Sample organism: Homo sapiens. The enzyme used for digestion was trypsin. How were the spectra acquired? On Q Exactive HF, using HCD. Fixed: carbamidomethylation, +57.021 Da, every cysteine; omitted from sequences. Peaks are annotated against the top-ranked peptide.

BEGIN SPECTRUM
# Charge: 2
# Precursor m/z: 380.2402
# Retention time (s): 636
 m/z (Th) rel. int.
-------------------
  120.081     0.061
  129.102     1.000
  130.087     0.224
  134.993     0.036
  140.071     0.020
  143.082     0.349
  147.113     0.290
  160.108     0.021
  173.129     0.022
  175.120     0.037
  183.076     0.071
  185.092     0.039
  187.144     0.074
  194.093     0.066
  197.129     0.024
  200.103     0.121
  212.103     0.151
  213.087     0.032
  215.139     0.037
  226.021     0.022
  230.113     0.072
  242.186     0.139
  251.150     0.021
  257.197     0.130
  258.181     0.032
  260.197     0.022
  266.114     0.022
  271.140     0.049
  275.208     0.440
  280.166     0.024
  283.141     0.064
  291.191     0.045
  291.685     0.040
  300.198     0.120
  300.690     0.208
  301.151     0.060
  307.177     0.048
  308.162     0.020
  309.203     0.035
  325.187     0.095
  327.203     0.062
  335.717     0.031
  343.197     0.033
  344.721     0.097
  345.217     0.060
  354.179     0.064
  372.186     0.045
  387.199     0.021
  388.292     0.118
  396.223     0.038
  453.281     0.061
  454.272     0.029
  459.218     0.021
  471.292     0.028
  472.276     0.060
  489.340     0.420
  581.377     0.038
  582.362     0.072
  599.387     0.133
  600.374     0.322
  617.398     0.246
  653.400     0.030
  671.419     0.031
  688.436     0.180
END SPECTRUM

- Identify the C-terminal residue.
  K, lysine.

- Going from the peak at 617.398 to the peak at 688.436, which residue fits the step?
  The observed gap, 71.038, agrees with the residue mass of alanine (A), 71.037.

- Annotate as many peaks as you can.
  147.113 [y1]; 275.208 [y2]; 388.292 [y3]; 489.340 [y4]; 617.398 [y5]; 309.203 [y5(2+)]; 688.436 [y6]; 344.721 [y6(2+)]; 143.082 [b2]; 271.140 [b3]; 372.186 [b4]; 129.102 [y1-H2O]; 130.087 [y1-NH3]; 257.197 [y2-H2O]; 258.181 [y2-NH3]; 599.387 [y5-H2O]; 600.374 [y5-NH3]; 300.198 [y5-H2O(2+)]; 300.690 [y5-NH3(2+)]; 335.717 [y6-H2O(2+)]; 354.179 [b4-H2O]; 187.144 [int(TI-CO)]; 197.129 [int(TI-H2O)]; 200.103 [int(AQ)]; 212.103 [int(QT-H2O)]; 215.139 [int(TI)]; 230.113 [int(QT)]; 242.186 [int(IK)]; 283.141 [int(AQT-H2O)]; 301.151 [int(AQT)]; 325.187 [int(QTI-H2O)]; 343.197 [int(QTI)]; 471.292 [int(QTIK)]

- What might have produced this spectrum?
  AAQTIKK (almost certain)

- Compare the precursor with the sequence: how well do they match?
  Calculated m/z 380.2398 implies an error of +1.1 ppm.